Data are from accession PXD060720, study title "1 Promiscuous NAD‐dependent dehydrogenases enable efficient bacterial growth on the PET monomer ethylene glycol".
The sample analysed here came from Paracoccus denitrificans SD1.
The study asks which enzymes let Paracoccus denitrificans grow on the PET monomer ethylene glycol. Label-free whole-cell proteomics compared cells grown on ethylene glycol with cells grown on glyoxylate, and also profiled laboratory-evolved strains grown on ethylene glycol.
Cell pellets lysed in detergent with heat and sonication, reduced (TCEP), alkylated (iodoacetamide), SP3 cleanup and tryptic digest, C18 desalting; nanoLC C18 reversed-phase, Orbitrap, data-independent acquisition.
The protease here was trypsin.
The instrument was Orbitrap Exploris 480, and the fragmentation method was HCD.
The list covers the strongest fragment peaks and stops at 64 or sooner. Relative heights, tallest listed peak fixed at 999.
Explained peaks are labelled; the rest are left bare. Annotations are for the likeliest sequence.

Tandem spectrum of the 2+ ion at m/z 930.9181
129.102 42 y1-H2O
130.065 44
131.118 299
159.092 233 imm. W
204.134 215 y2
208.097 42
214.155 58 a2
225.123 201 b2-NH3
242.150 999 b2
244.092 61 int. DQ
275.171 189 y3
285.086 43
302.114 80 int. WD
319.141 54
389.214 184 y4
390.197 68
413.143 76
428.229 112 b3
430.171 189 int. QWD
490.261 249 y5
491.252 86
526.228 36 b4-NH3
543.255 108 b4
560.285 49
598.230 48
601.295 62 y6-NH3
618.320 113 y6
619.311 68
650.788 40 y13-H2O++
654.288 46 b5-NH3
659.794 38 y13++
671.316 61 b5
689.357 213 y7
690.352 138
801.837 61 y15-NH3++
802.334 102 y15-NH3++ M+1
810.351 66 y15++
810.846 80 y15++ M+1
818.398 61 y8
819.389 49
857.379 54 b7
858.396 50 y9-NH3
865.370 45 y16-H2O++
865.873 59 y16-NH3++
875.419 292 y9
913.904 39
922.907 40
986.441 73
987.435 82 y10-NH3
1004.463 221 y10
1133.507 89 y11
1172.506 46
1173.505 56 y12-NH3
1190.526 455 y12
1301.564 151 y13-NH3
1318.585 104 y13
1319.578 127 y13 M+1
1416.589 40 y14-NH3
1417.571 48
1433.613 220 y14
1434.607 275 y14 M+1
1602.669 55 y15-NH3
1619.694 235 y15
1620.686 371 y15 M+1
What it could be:
1. LQWDQGEEGEAQTNAGK (confidence 99%)
Chemical formula: C77H117N23O31 | Theoretical neutral mass: 1859.8286 Da | Error: -3.7 ppm | Bonds covered: 14 of 16 | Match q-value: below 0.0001 | Measured neutral mass: 1859.822 Da | Residues whose order the peaks leave open: L1-Q2, G16-K17